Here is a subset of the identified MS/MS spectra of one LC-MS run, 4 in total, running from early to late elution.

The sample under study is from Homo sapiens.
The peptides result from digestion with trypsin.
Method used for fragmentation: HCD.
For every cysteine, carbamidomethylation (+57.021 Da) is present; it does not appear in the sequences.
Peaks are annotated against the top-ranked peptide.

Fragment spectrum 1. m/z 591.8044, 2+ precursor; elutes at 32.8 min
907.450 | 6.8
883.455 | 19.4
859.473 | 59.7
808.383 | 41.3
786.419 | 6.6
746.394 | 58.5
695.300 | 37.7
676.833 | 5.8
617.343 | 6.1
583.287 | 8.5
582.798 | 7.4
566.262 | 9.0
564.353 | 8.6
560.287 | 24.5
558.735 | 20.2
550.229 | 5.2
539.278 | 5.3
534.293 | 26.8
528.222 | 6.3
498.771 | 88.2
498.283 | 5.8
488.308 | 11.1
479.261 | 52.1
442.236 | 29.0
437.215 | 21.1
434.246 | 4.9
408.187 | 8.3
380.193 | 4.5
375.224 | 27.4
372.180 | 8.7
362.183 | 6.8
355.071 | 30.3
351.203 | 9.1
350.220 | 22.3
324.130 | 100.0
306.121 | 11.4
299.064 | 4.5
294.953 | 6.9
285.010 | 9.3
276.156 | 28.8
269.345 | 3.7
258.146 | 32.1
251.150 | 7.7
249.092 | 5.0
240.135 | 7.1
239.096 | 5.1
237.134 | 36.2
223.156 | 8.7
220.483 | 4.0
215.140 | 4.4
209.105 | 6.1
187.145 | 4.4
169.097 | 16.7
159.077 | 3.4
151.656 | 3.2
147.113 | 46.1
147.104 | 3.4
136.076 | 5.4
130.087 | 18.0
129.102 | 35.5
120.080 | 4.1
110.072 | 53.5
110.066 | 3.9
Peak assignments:
147.113 → y1
276.156 → y2
375.224 → y3
488.308 → y4
746.394 → y6
859.473 → y7
498.771 → y8^2
534.293 → y9^2
324.130 → b3
437.215 → b4
566.262 → b5
695.300 → b6
808.383 → b7
907.450 → b8
129.102 → y1-H2O
130.087 → y1-NH3
258.146 → y2-H2O
306.121 → b3-H2O
159.077 → a2
582.798 → precursor-H2O^2
583.287 → precursor-NH3^2
209.105 → internal-AH
223.156 → internal-HI-CO
251.150 → internal-HI
380.193 → internal-HIQ[Deamidated]
110.072 → imm. H
Rank 1: DAHIQ[Deamidated]EIVEK, probability 99%

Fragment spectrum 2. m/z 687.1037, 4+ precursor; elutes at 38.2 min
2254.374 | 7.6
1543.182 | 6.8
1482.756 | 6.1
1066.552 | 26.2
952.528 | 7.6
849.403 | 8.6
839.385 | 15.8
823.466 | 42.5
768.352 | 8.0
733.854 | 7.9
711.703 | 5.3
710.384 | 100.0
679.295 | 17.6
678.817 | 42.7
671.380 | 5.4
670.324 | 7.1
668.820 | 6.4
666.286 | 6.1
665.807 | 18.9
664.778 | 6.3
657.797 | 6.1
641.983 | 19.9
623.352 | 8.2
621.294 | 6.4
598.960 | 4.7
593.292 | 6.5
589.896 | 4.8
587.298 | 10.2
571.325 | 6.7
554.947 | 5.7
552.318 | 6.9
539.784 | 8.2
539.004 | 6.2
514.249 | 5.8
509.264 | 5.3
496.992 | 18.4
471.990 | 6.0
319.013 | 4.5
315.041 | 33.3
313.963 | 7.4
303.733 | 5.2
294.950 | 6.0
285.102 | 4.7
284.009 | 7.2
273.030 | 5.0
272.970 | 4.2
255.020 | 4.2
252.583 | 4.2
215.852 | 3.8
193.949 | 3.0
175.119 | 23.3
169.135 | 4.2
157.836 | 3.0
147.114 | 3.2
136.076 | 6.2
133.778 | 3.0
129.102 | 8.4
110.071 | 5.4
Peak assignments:
175.119 → y1
552.318 → y4
623.352 → y5
710.384 → y6
823.466 → y7
1066.552 → y9
285.102 → b2
514.249 → b8^2
110.071 → imm. H
136.076 → imm. Y
Rank 1: M[Oxidation]HQHNIHLAKEPVQNEISATYIR, probability 90%

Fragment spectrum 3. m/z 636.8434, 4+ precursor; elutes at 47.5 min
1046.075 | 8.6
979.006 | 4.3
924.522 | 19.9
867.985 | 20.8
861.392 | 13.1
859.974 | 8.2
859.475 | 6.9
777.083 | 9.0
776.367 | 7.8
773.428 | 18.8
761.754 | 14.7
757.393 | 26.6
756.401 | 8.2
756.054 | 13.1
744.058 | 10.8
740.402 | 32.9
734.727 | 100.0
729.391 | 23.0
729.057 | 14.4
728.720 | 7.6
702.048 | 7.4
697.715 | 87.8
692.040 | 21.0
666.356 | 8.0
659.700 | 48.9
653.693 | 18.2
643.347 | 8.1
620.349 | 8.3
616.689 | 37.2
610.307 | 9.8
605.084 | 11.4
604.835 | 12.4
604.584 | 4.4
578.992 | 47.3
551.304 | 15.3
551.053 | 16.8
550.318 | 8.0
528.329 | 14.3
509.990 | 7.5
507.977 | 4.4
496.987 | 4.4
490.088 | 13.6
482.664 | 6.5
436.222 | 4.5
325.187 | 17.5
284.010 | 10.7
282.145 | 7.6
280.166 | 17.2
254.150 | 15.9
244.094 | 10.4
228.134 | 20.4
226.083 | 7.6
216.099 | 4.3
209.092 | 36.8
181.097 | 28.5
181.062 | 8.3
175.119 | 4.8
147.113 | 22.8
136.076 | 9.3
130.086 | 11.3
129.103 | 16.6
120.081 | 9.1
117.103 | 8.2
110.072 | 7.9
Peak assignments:
147.113 → y1
867.985 → y16^2
578.992 → y16^3
924.522 → y17^2
616.689 → y17^3
659.700 → y18^3
1046.075 → y19^2
697.715 → y19^3
740.402 → y20^3
773.428 → y21^3
604.584 → y22^4
129.103 → y1-H2O
130.086 → y1-NH3
859.475 → y16-NH3^2
209.092 → b2-H2O
436.222 → b4-H2O
325.187 → internal-PVQ
136.076 → imm. Y
604.835 → y22^4 isotope
605.084 → y22^4 2nd isotope
859.974 → y16-NH3^2 isotope
Rank 1: EPVQNEISATYIRRALGQGQSVK, probability 90%

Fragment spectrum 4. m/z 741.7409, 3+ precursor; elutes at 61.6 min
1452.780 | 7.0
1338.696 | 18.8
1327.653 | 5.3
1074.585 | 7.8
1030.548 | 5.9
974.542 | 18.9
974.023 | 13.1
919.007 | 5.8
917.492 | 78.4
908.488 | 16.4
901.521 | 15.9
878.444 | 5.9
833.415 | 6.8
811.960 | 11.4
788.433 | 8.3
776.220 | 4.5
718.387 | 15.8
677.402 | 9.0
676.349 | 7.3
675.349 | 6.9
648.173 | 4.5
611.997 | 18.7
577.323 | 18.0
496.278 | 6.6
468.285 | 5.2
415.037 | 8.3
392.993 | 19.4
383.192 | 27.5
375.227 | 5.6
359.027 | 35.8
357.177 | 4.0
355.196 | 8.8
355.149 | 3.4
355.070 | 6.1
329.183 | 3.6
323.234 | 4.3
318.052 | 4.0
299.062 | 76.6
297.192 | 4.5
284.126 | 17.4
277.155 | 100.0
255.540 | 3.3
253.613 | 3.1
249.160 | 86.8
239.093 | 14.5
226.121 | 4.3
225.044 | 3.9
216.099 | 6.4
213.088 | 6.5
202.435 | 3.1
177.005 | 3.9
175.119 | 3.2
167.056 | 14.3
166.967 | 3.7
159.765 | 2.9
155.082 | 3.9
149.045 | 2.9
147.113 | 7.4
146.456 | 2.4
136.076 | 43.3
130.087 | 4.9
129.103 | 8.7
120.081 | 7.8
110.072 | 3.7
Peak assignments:
147.113 → y1
718.387 → y6
833.415 → y7
1074.585 → y9
1338.696 → y11
917.492 → y16^2
611.997 → y16^3
974.023 → y17^2
277.155 → b2
129.103 → y1-H2O
130.087 → y1-NH3
908.488 → y16-H2O^2
1030.548 → b18-NH3^2
249.160 → a2
213.088 → internal-PD
284.126 → internal-PDA
383.192 → internal-PDAV
496.278 → internal-PDAVI
110.072 → imm. H
136.076 → imm. Y
Rank 1: YLIPDAVITYIKDHGLYTK, probability 90%